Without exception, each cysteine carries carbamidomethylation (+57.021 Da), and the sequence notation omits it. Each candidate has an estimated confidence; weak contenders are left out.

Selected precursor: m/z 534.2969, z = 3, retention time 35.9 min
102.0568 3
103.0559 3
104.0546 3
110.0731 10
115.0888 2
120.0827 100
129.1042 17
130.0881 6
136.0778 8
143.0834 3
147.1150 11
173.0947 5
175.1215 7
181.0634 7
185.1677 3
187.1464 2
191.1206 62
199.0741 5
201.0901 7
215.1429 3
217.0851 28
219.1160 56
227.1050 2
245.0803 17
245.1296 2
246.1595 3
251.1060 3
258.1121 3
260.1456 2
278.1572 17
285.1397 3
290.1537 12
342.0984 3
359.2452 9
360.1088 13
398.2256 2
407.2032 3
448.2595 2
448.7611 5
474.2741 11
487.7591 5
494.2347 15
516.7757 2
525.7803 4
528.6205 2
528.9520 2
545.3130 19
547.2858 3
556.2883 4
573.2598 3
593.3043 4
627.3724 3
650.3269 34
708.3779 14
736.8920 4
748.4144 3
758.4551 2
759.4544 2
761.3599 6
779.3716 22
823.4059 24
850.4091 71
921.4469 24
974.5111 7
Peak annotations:
Imm-E 102.0568
Imm-M 104.0546
Imm-H 110.0731
Imm-F 120.0827
y1-H2O 129.1042
y1-NH3 130.0881
y1 147.1150
y2-H2O 260.1456
y2 278.1572
internal IFH 398.2256
y9^2+ 487.7591
prec-NH3^3+ 528.6205
prec-NH3^3+ isotope 528.9520
b10-H2O^2+ 547.2858
b10^2+ 556.2883
b5 627.3724
y13^2+ 736.8920
y7 748.4144
y9 974.5111
Proposed peptide: KTIFHPENGSVIMK
Estimated confidence: 90%
Modifications: none
Molecular formula: C72H117N19O20S
Monoisotopic mass: 1599.8443 Da
Precursor error: +15.3 ppm
Share of listed intensity explained: 28%
Bond coverage: 6 of 13
Protein: DNA-directed RNA polymerase subunit beta' (rpoC, A0A2R7ZTM7)
Species: Carnobacterium divergens
Probable co-eluting peptide: FAAEGVSEMK, 2+, precursor 534.76. Ions: b2 219.1160, b3 290.1537, y3 407.2032, y4 494.2347, y5 593.3043, y6 650.3269, y7 779.3716, y8 850.4091, y9 921.4469

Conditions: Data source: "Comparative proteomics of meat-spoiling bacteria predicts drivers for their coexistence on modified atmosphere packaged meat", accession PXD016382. Sample details: material: bacterial cells; medium: meat simulation medium; time: exponential growth phase. Enzymatic digestion was performed using trypsin. Mass spectrometer: Q Exactive HF-X. Fragmentation method: HCD.